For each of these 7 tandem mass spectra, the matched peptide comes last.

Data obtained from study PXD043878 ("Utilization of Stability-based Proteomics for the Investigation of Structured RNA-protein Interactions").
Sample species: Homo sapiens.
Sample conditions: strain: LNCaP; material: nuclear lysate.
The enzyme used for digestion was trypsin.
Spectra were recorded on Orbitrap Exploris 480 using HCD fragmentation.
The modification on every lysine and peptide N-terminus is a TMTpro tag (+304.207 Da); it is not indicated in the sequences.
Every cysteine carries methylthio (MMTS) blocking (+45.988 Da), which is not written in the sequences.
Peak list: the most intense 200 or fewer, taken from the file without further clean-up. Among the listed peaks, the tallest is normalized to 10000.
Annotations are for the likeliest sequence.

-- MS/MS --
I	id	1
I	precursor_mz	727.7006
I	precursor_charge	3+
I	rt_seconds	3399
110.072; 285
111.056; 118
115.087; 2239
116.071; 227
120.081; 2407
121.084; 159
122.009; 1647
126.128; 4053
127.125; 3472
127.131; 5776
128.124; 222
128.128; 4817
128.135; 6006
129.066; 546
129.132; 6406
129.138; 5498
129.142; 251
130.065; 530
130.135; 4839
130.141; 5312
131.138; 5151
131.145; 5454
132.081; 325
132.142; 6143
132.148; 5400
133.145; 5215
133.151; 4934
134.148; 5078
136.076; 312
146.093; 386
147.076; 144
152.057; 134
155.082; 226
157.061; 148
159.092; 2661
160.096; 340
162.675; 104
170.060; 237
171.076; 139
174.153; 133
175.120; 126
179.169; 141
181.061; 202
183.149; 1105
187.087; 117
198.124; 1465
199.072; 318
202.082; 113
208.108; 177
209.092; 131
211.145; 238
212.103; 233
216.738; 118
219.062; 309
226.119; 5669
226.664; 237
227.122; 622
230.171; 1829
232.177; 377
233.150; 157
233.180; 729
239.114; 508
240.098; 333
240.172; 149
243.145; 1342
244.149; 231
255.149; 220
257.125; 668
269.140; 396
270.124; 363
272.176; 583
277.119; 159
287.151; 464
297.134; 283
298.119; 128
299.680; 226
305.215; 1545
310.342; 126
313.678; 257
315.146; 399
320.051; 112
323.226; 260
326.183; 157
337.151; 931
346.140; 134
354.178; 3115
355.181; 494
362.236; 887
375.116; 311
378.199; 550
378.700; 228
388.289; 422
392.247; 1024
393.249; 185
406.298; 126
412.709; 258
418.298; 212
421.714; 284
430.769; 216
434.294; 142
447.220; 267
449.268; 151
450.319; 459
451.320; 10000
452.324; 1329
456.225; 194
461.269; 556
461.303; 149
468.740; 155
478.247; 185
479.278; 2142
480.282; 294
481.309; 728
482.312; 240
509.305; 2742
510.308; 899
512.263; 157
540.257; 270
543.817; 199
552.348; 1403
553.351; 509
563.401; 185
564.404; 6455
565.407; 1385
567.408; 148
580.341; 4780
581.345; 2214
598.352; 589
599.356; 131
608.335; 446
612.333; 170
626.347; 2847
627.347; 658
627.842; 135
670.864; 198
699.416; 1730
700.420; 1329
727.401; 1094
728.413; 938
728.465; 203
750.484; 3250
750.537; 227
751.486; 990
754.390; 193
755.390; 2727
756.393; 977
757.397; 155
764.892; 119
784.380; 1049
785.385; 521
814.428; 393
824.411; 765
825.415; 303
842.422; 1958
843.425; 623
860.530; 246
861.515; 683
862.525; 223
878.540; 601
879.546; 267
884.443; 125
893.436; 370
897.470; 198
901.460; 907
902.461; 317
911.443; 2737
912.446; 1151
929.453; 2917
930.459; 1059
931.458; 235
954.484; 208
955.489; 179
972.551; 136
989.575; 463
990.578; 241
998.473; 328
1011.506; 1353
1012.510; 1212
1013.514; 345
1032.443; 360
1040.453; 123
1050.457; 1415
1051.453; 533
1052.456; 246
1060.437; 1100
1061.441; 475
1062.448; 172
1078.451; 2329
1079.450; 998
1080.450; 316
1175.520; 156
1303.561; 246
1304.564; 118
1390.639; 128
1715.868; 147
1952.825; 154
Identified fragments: 451.320 y1+ | 564.404 y2+ | 750.484 y3+ | 878.540 y4+ | 392.247 b1+ | 479.278 b2+ | 626.347 b3+ | 755.390 b4+ | 842.422 b5+ | 929.453 b6+ | 1078.451 b7+ | 1303.561 b9+ | 434.294 y1-NH3+ | 860.530 y4-H2O+ | 861.515 y4-NH3+ | 989.575 y5-NH3+ | 543.817 y6-NH3++ | 461.269 b2-H2O+ | 608.335 b3-H2O+ | 824.411 b5-H2O+ | 911.443 b6-H2O+ | 1060.437 b7-H2O+ | 598.352 a3+ | 814.428 a5+ | 901.460 a6+ | 1050.457 a7+ | 198.124 int PQ-CO | 226.119 int PQ | 257.125 int QQ | 277.119 int FE | 287.151 int QW-CO | 315.146 int QW | 354.178 int PQQ | 375.116 int CPQ | 540.257 int PQQW | 120.081 immonium F | 159.092 immonium W | 305.215 tag ion | 126.128 tag reporter | 127.125 tag reporter | 127.131 tag reporter | 128.124 tag reporter | 128.128 tag reporter | 128.135 tag reporter | 129.132 tag reporter | 129.138 tag reporter | 129.142 tag reporter | 130.135 tag reporter | 130.141 tag reporter | 131.138 tag reporter | 131.145 tag reporter | 132.142 tag reporter | 132.148 tag reporter | 133.145 tag reporter | 133.151 tag reporter | 134.148 tag reporter | 121.084 immonium F isotope | 160.096 immonium W isotope | 227.122 int PQ isotope | 355.181 int PQQ isotope | 393.249 b1+ isotope | 452.324 y1+ isotope | 480.282 b2+ isotope | 565.407 y2+ isotope | 599.356 a3+ isotope | 627.347 b3+ isotope | 751.486 y3+ isotope | 756.393 b4+ isotope | 757.397 b4+ 2nd isotope | 825.415 b5-H2O+ isotope | 843.425 b5+ isotope | 862.525 y4-NH3+ isotope | 879.546 y4+ isotope | 902.461 a6+ isotope | 912.446 b6-H2O+ isotope | 930.459 b6+ isotope | 931.458 b6+ 2nd isotope | 990.578 y5-NH3+ isotope | 1051.453 a7+ isotope | 1052.456 a7+ 2nd isotope | 1061.441 b7-H2O+ isotope | 1062.448 b7-H2O+ 2nd isotope | 1079.450 b7+ isotope | 1080.450 b7+ 2nd isotope | 1304.564 b9+ isotope
ID: SSFESSCPQQWIK [0.99]
Modifications: only the fixed ones; Backbone bonds with an ion: 11 of 12; Species: Homo sapiens; Order taken from the database: P8-Q9

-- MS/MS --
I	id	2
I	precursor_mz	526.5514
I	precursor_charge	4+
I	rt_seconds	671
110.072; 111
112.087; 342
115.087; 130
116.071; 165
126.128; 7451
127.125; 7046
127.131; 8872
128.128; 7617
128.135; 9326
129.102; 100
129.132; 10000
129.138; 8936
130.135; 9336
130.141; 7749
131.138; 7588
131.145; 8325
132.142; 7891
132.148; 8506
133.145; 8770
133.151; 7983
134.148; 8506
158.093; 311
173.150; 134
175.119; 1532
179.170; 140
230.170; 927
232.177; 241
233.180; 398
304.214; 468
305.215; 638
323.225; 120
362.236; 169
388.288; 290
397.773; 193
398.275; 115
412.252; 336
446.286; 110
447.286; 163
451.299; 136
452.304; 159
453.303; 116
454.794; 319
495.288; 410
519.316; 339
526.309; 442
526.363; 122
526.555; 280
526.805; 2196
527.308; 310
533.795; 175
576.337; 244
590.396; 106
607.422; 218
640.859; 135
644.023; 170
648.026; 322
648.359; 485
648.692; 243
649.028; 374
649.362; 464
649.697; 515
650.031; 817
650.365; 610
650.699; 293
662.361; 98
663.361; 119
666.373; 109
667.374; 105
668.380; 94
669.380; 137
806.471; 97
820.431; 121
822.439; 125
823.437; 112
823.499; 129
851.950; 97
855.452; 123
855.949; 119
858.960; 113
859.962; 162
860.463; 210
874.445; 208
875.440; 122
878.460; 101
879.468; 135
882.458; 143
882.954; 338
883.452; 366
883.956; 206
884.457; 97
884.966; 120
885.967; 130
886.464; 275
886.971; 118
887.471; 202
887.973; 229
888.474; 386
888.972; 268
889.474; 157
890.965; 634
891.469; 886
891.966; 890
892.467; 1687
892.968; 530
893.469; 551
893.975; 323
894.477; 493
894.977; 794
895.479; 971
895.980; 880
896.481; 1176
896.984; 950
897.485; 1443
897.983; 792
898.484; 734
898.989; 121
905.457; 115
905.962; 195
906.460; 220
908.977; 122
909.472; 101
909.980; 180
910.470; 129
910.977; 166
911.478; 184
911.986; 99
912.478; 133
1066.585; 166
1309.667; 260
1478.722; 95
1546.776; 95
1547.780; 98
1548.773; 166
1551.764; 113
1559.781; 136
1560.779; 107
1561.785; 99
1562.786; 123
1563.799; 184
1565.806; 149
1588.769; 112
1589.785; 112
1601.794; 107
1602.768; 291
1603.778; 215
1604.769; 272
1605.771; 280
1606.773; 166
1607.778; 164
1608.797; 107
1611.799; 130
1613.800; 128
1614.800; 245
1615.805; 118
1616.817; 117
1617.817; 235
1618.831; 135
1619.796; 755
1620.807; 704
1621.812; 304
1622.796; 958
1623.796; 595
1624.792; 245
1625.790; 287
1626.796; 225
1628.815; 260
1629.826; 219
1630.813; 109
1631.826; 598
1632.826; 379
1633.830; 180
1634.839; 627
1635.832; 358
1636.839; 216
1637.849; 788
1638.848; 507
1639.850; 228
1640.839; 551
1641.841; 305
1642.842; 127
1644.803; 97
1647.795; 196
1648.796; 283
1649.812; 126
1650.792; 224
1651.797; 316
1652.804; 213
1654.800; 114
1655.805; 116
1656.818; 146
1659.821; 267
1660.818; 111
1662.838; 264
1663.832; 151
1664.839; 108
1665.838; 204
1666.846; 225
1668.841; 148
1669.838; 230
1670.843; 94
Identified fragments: 175.119 y1+ | 607.422 y2+ | 304.214 y2++ | 823.499 y4+ | 412.252 y4++ | 1066.585 y6+ | 533.795 y6++ | 1309.667 y8+ | 362.236 b1+ | 397.773 b2++ | 454.794 b3++ | 519.316 b4++ | 576.337 b5++ | 640.859 b6++ | 158.093 y1-NH3+ | 590.396 y2-NH3+ | 806.471 y4-NH3+ | 446.286 b3-NH3++ | 526.555 precursor++++ | 112.087 immonium R-NH3 | 305.215 tag ion | 126.128 tag reporter | 127.125 tag reporter | 127.131 tag reporter | 128.128 tag reporter | 128.135 tag reporter | 129.132 tag reporter | 129.138 tag reporter | 130.135 tag reporter | 130.141 tag reporter | 131.138 tag reporter | 131.145 tag reporter | 132.142 tag reporter | 132.148 tag reporter | 133.145 tag reporter | 133.151 tag reporter | 134.148 tag reporter | 398.275 b2++ isotope
ID: GKNENESEKR [0.99]
Modifications: only the fixed ones; Backbone bonds with an ion: 8 of 9; Order taken from the database: S7-E8

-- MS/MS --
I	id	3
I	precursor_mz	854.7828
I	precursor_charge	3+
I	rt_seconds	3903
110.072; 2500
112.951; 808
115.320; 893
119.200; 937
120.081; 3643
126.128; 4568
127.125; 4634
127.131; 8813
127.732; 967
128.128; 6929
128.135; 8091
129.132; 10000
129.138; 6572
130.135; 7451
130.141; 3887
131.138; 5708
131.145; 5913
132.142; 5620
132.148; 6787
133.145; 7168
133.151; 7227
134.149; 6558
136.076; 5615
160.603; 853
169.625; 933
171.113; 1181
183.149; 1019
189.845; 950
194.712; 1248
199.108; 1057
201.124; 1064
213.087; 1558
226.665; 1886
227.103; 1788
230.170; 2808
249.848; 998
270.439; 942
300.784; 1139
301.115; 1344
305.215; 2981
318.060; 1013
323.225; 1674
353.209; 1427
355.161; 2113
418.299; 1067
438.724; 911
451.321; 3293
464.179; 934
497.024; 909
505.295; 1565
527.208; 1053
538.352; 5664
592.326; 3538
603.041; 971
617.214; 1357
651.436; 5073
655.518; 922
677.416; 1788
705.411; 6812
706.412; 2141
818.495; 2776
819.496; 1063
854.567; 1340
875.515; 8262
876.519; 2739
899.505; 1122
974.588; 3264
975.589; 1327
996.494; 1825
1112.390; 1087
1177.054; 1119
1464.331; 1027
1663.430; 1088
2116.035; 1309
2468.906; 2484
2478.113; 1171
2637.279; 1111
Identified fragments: 451.321 y1+ | 538.352 y2+ | 651.436 y3+ | 899.505 y5+ | 505.295 b2+ | 592.326 b3+ | 705.411 b4+ | 818.495 b5+ | 875.515 b6+ | 974.588 b7+ | 677.416 a4+ | 171.113 int IG | 199.108 int PE-CO | 201.124 int SL | 227.103 int PE | 301.115 int QGD | 355.161 int PEQ | 527.208 int PEQGD | 136.076 immonium Y | 305.215 tag ion | 126.128 tag reporter | 127.125 tag reporter | 127.131 tag reporter | 128.128 tag reporter | 128.135 tag reporter | 129.132 tag reporter | 129.138 tag reporter | 130.135 tag reporter | 130.141 tag reporter | 131.138 tag reporter | 131.145 tag reporter | 132.142 tag reporter | 132.148 tag reporter | 133.145 tag reporter | 133.151 tag reporter | 134.149 tag reporter | 706.412 b4+ isotope | 819.496 b5+ isotope | 876.519 b6+ isotope | 975.589 b7+ isotope
ID: AESLIGVYPEQGDCVISK [0.99]
Modifications: only the fixed ones; Backbone bonds with an ion: 10 of 17; Species: Homo sapiens; Order taken from the database: A1-E2, Y8-D13, C14-V15

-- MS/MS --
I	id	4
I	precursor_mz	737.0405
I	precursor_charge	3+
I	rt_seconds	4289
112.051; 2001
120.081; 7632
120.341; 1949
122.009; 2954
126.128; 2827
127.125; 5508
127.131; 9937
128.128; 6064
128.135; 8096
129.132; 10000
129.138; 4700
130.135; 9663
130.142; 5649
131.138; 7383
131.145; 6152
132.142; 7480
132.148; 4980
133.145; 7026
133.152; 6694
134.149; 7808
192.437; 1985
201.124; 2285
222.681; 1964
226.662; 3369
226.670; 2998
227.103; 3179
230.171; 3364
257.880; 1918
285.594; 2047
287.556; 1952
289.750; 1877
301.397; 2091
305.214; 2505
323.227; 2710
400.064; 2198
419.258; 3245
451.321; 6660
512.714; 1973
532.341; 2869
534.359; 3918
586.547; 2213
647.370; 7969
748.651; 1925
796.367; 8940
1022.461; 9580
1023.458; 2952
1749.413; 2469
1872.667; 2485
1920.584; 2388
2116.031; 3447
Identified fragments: 451.321 y1+ | 419.258 b1+ | 532.341 b2+ | 647.370 b3+ | 796.367 b4+ | 1022.461 b6+ | 534.359 y2-CH4SO+ | 201.124 int IS | 227.103 int PE | 120.081 immonium F | 305.214 tag ion | 126.128 tag reporter | 127.125 tag reporter | 127.131 tag reporter | 128.128 tag reporter | 128.135 tag reporter | 129.132 tag reporter | 129.138 tag reporter | 130.135 tag reporter | 130.142 tag reporter | 131.138 tag reporter | 131.145 tag reporter | 132.142 tag reporter | 132.148 tag reporter | 133.145 tag reporter | 133.152 tag reporter | 134.149 tag reporter | 1023.458 b6+ isotope
ID: NLDCPELISEFM(+15.99)K [0.99]
Modifications: oxidation on M12; Backbone bonds with an ion: 6 of 12; Species: Homo sapiens; Order taken from the database: P5-E6, L7-M12

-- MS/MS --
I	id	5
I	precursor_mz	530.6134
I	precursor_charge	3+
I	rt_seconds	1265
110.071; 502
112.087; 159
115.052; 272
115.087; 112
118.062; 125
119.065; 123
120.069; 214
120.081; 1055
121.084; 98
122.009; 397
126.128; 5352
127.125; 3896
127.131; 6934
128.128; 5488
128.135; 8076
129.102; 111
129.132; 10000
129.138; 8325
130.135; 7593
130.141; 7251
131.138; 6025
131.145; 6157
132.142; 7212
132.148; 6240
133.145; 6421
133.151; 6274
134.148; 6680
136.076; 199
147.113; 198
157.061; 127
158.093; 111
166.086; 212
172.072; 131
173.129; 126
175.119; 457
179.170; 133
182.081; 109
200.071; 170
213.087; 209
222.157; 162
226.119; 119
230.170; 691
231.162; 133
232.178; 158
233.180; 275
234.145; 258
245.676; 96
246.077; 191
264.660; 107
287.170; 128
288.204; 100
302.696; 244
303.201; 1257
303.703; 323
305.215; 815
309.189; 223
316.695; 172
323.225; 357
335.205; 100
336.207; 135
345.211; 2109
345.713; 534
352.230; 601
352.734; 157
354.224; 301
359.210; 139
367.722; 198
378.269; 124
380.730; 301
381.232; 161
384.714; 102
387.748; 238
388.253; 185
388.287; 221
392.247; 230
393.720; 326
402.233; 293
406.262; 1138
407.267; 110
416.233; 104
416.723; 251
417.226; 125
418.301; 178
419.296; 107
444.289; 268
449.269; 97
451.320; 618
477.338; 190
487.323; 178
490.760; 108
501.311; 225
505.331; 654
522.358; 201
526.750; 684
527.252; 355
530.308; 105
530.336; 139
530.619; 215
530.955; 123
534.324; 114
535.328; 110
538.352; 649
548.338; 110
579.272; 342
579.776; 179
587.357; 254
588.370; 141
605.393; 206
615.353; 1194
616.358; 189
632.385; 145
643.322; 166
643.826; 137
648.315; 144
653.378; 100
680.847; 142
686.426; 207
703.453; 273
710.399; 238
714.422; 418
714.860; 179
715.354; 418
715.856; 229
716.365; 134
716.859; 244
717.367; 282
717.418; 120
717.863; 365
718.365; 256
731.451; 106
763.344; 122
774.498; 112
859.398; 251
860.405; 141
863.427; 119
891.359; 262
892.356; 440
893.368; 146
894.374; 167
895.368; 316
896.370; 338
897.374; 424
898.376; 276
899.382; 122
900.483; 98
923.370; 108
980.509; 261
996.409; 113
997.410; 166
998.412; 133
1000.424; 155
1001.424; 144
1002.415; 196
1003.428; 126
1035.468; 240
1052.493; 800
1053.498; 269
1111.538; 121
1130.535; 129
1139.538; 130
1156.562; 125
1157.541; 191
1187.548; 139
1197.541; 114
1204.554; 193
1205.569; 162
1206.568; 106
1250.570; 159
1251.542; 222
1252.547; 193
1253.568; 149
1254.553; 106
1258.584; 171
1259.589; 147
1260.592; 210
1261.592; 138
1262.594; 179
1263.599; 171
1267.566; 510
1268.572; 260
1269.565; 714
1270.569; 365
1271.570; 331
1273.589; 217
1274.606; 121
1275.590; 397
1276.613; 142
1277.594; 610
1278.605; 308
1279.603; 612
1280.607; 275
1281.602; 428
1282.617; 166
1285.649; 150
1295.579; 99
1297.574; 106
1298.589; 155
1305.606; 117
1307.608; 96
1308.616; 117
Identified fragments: 451.320 y1+ | 538.352 y2+ | 653.378 y3+ | 710.399 y4+ | 859.398 y5+ | 231.162 b1++ | 632.385 b3+ | 316.695 b3++ | 731.451 b4+ | 1052.493 b7+ | 526.750 b7++ | 501.311 b2-NH3+ | 615.353 b3-NH3+ | 714.422 b4-NH3+ | 863.427 b5-NH3+ | 1035.468 b7-NH3+ | 703.453 a4+ | 530.619 precursor+++ | 112.087 immonium R-NH3 | 305.215 tag ion | 126.128 tag reporter | 127.125 tag reporter | 127.131 tag reporter | 128.128 tag reporter | 128.135 tag reporter | 129.132 tag reporter | 129.138 tag reporter | 130.135 tag reporter | 130.141 tag reporter | 131.138 tag reporter | 131.145 tag reporter | 132.142 tag reporter | 132.148 tag reporter | 133.145 tag reporter | 133.151 tag reporter | 134.148 tag reporter | 527.252 b7++ isotope | 530.955 precursor+++ isotope | 616.358 b3-NH3+ isotope | 860.405 y5+ isotope | 1053.498 b7+ isotope
ID: RGNVCGDSK [0.99]
Modifications: only the fixed ones; Backbone bonds with an ion: 7 of 8; Species: Homo sapiens; Order taken from the database: G2-N3

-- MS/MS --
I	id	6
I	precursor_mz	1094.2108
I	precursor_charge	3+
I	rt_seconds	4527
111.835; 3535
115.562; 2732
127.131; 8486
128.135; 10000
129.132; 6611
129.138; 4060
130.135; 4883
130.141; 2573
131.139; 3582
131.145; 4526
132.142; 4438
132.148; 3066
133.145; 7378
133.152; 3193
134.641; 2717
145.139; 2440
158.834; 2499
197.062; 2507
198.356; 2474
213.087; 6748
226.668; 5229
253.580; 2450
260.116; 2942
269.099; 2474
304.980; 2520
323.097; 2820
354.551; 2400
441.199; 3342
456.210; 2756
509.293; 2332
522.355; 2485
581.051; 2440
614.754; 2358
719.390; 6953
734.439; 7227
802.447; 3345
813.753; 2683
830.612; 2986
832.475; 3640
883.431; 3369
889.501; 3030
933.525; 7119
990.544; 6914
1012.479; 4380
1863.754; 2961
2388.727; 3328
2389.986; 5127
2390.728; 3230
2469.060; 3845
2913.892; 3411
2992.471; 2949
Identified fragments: 522.355 y2+ | 734.439 y4+ | 883.431 y5+ | 1012.479 y6+ | 719.390 b4+ | 832.475 b5+ | 933.525 b6+ | 990.544 b7+ | 441.199 int EVPD | 127.131 tag reporter | 128.135 tag reporter | 129.132 tag reporter | 129.138 tag reporter | 130.135 tag reporter | 130.141 tag reporter | 131.139 tag reporter | 131.145 tag reporter | 132.142 tag reporter | 132.148 tag reporter | 133.145 tag reporter | 133.152 tag reporter
ID: LEGDLTGPSVDVEVPDVELECPDAK [0.90]
Modifications: only the fixed ones; Backbone bonds with an ion: 8 of 24; Species: Homo sapiens; Order taken from the database: L1-D4, P8-L19, P22-D23, A24-K25

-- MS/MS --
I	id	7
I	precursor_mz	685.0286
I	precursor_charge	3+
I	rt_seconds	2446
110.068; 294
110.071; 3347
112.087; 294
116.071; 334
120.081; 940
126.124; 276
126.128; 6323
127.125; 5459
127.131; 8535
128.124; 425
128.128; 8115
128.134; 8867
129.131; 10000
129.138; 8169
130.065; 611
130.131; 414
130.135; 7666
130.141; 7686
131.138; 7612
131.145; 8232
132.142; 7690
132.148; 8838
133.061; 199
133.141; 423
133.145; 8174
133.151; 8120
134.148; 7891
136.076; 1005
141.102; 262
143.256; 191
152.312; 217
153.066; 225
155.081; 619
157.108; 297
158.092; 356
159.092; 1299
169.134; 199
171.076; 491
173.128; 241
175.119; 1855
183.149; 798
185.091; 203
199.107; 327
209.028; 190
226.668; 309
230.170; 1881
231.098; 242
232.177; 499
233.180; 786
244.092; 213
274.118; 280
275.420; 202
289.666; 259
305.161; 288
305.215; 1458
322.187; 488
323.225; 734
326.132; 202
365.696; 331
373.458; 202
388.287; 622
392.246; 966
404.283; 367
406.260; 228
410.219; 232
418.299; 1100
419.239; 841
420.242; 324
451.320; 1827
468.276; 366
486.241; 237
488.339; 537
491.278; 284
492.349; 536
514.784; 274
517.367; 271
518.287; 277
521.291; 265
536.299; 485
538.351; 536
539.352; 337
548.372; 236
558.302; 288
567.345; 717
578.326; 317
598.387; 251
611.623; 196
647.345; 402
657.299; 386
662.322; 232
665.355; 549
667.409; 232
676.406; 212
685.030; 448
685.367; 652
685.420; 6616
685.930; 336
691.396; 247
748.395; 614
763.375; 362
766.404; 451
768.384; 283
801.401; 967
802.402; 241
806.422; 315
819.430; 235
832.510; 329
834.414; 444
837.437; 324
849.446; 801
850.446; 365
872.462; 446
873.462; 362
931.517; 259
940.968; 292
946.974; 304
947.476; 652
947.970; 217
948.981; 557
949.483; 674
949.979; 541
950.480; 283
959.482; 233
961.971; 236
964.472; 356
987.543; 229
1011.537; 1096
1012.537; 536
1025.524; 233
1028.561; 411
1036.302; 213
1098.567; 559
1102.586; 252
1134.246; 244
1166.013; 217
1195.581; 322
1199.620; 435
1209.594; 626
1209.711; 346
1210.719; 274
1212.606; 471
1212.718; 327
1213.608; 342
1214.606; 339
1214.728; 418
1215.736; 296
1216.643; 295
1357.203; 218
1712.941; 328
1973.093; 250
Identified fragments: 175.119 y1+ | 322.187 y2+ | 419.239 y3+ | 931.517 y8+ | 1028.561 y9+ | 514.784 y9++ | 558.302 y10++ | 1216.643 y11+ | 392.246 b1+ | 578.326 b2+ | 665.355 b3+ | 766.404 b4+ | 837.437 b5+ | 1025.524 b7+ | 157.108 y1-H2O+ | 158.092 y1-NH3+ | 305.161 y2-NH3+ | 801.401 y7-NH3+ | 1011.537 y9-NH3+ | 1098.567 y10-NH3+ | 1199.620 y11-NH3+ | 647.345 b3-H2O+ | 748.395 b4-H2O+ | 819.430 b5-H2O+ | 685.030 precursor+++ | 244.092 int GGE | 112.087 immonium R-NH3 | 120.081 immonium F | 159.092 immonium W | 305.215 tag ion | 126.124 tag reporter | 126.128 tag reporter | 127.125 tag reporter | 127.131 tag reporter | 128.124 tag reporter | 128.128 tag reporter | 128.134 tag reporter | 129.131 tag reporter | 129.138 tag reporter | 130.131 tag reporter | 130.135 tag reporter | 130.141 tag reporter | 131.138 tag reporter | 131.145 tag reporter | 132.142 tag reporter | 132.148 tag reporter | 133.141 tag reporter | 133.145 tag reporter | 133.151 tag reporter | 134.148 tag reporter | 420.242 y3+ isotope | 685.367 precursor+++ isotope | 802.402 y7-NH3+ isotope | 1012.537 y9-NH3+ isotope
ID: SWSTATSPLGGERPFR [0.99]
Modifications: only the fixed ones; Backbone bonds with an ion: 11 of 15; Species: Homo sapiens; Order taken from the database: L9-R13